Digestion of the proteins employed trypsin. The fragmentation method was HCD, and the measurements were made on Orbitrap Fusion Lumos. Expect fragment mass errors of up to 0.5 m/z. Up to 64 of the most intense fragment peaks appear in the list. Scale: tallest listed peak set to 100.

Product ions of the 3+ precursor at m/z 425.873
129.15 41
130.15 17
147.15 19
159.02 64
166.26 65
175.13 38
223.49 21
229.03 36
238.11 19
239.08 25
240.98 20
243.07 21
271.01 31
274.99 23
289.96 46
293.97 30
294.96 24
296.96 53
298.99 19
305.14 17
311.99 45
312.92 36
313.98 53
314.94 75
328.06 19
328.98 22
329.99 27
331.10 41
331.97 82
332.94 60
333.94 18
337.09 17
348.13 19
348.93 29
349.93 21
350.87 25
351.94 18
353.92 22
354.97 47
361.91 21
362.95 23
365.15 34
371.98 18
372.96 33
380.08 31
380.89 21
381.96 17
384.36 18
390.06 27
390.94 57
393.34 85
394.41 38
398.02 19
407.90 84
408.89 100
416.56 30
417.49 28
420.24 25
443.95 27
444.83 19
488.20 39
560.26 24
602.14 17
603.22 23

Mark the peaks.
129.15 a1
175.13 y1
331.10 y2
488.20 b4
560.26 y9++
602.14 b5

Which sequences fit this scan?
RESDNVEDRR
Assignment confidence: 0.99

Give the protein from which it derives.
Uncharacterized protein YpfJ (ypfJ, P64431), residues 7 to 16.

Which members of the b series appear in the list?
b4 and b5.

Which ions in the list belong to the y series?
y1, y2 and y9.